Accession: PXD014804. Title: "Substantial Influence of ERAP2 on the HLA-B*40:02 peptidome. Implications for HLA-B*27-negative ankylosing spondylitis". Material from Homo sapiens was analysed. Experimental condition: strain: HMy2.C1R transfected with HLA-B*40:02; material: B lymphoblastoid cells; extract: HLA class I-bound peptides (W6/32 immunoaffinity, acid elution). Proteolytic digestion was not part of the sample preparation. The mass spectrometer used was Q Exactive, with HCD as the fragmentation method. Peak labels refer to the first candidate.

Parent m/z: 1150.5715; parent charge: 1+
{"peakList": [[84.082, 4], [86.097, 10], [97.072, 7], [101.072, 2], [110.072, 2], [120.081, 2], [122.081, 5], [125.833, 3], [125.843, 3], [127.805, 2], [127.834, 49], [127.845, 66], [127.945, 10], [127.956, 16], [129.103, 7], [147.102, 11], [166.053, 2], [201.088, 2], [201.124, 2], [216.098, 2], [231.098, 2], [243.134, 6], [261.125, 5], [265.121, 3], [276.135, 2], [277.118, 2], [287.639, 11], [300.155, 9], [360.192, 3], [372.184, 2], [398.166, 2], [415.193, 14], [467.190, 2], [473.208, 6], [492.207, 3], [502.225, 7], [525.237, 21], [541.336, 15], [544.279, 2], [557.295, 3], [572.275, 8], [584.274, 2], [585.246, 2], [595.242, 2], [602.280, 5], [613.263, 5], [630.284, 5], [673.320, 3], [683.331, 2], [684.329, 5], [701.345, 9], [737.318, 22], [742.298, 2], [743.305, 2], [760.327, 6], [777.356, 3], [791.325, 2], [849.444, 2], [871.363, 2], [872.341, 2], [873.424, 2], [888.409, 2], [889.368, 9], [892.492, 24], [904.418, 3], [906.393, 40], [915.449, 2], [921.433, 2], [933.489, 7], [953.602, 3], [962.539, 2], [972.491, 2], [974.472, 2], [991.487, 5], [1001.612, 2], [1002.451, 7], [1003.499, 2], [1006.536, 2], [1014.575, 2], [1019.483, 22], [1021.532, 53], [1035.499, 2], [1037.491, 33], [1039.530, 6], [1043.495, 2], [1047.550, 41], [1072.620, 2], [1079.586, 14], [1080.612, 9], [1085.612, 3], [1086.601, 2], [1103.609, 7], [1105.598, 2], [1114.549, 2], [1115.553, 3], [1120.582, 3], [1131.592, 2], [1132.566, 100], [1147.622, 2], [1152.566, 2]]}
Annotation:
y7 892.492
y8 1021.532
b3 415.193
b4 502.225
b5 630.284
b6 777.356
b7 906.393
b8 1019.483
b5-NH3 613.263
b6-NH3 760.327
b7-NH3 889.368
b8-NH3 1002.451
a2 231.098
a8 991.487
p-H2O 1132.566
internal-SQFE 492.207
immonium L/I 86.097
immonium Q 101.072
immonium F 120.081
Candidates, best first:
1. EERSQFEIL (99%)
Modifications: none; Precursor error: -2.1 ppm; Share of listed intensity explained: 37%; Bond coverage: 8 of 8; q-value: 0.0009; From protein: Probable ATP-dependent RNA helicase DDX27 (DDX27, Q96GQ7); Position in protein: 666-674; Taxon: Homo sapiens; Observed mass: 1149.564 Da